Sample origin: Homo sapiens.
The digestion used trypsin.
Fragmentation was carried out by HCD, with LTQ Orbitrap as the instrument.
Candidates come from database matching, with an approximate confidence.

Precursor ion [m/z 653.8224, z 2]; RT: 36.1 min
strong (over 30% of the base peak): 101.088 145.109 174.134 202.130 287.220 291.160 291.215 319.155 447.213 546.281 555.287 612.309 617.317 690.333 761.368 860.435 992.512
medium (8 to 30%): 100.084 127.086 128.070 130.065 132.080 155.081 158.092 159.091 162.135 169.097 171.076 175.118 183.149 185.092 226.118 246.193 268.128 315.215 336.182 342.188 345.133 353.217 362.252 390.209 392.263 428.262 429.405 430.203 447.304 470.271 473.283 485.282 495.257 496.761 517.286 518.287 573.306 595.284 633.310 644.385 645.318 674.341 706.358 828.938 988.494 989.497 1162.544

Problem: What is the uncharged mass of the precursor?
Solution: Take the m/z, subtract 1.00728, multiply what remains by 2, and you get 1305.630 Da.

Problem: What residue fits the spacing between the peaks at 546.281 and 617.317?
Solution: The gap amounts to 71.036; the matching residue is alanine (A) at residue mass 71.037.

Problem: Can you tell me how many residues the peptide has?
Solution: Peptide length = 10 residues.

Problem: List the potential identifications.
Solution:
1. [iTRAQ4plex]-C[Propionamide]QVAGWGSQR [90%]

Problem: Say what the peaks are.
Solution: cleaved tag 145.11 | y1-NH3 158.09 | Imm-W 159.09 | y1 175.12 | a1 291.16 | b1 319.16 | y3 390.21 | y4-NH3 430.20 | b2 447.21 | a3 518.29 | b3 546.28 | b4 617.32 | y5 633.31 | precursor-NH3 2+ 645.32 | b5 674.34 | y6 690.33 | y7 761.37 | y9 988.49

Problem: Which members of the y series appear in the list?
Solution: y1, y3, y5, y6, y7 and y9.

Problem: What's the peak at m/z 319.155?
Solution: Ion b1 is the peak at m/z 319.155: the first residue (C), charge 1+.

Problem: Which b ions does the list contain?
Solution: b1, b2, b3, b4 and b5.

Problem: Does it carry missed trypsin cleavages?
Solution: Missed cleavages: none.